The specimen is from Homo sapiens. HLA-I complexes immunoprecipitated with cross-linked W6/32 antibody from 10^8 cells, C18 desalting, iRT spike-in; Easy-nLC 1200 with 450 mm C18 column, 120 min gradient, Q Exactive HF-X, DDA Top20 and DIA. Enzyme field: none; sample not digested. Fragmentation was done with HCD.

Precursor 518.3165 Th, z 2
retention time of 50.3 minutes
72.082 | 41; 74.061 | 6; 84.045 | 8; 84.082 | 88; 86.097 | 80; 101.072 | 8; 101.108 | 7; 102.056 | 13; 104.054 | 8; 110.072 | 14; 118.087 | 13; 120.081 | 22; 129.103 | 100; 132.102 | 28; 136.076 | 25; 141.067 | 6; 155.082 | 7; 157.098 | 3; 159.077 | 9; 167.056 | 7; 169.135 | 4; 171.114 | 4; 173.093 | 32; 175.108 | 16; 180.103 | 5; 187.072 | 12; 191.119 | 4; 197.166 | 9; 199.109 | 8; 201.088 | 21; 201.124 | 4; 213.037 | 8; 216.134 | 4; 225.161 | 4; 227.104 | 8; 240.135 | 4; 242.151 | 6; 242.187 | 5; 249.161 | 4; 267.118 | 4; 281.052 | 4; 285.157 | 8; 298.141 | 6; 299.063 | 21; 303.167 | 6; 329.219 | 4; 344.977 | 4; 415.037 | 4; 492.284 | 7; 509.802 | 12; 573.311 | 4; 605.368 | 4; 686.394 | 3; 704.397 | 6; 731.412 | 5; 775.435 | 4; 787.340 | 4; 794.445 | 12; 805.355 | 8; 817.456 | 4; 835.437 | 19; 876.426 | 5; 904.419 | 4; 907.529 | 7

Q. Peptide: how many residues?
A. It has 9 residues.

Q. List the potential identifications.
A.
1) KLSKYLQGV | secure

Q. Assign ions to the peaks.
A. immonium V (72.082) | immonium Q-NH3 (84.045) | immonium K-NH3 (84.082) | immonium L/I (86.097) | immonium Q (101.072) | a1 (101.108) | y1 (118.087) | immonium Y (136.076) | y2-H2O (157.098) | y2 (175.108) | b2-NH3 (225.161) | b2 (242.187) | y3-H2O (285.157) | y3 (303.167) | b3 (329.219) | internal LSKY (492.284) | precursor-NH3^2 (509.802) | y7 (794.445) | y8 (907.529)

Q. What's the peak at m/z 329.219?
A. m/z 329.219: b3, the first 3 residues (KLS), charge 1+.

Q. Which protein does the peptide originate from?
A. Zinc finger protein 462 (ZNF462, Q96JM2), residues 2290 to 2298.

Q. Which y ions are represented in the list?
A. y1, y2, y3, y7 and y8.